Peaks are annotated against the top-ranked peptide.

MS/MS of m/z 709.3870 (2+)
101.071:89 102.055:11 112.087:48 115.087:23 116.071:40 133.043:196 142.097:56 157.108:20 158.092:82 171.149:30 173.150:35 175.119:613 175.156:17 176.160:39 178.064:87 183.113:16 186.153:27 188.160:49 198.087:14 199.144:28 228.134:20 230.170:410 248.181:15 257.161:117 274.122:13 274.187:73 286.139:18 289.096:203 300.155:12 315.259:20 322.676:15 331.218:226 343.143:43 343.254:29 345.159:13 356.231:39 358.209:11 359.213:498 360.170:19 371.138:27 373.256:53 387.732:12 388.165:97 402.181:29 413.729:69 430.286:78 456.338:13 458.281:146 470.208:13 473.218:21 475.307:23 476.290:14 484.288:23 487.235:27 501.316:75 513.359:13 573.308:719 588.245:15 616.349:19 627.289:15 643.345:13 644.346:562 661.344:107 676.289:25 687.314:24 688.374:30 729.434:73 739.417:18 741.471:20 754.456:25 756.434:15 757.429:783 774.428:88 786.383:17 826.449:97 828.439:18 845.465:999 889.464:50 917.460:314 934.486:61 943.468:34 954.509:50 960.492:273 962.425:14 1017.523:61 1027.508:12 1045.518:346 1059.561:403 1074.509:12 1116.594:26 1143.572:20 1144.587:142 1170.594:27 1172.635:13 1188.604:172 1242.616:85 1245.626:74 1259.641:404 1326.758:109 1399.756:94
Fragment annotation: 175.12 (y1) | 274.19 (y2) | 373.26 (y3) | 501.32 (y4) | 661.34 (y5) | 774.43 (y6) | 845.47 (y7) | 960.49 (y8) | 1059.56 (y9) | 359.21 (b1) | 458.28 (b2) | 573.31 (b3) | 644.35 (b4) | 757.43 (b5) | 917.46 (b6) | 1045.52 (b7) | 1144.59 (b8) | 157.11 (y1-H2O) | 158.09 (y1-NH3) | 257.16 (y2-NH3) | 356.23 (y3-NH3) | 484.29 (y4-NH3) | 828.44 (y7-NH3) | 943.47 (y8-NH3) | 739.42 (b5-H2O) | 1027.51 (b7-H2O) | 331.22 (a1) | 430.29 (a2) | 616.35 (a4) | 729.43 (a5) | 889.46 (a6) | 1017.52 (a7) | 1116.59 (a8) | 171.15 (internal VV-CO) | 199.14 (internal VV) | 228.13 (internal QV) | 274.12 (internal IC(cam)) | 286.14 (internal VDA) | 289.10 (internal C(cam)Q) | 300.16 (internal DAI) | 345.16 (internal AIC(cam)) | 388.17 (internal C(cam)QV) | 402.18 (internal IC(cam)Q) | 473.22 (internal AIC(cam)Q) | 487.24 (internal C(cam)QVV) | 101.07 (Imm-Q) | 102.06 (Imm-E) | 112.09 (Imm-R-NH3) | 133.04 (Imm-C(cam)) | 230.17 (whole tag)
Possible identities:
1) (tmt)-EVDAIC(cam)QVVR (very strong, 99%)
PTMs: a TMT 6/10/11-plex tag on the N-terminus and carbamidomethylation on C6 | Intensity explained: 79% | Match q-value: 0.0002 | Measured neutral mass: 1416.759 Da | Order not fixed by the main ion series: none

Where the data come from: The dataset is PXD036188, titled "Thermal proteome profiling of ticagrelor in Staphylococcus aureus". The sample derives from Staphylococcus aureus. Sample conditions: tmt mix: ticagrelor doses and temperatures (2D thermal proteome profiling). Peptides were generated by digestion with trypsin. The instrument was Q Exactive.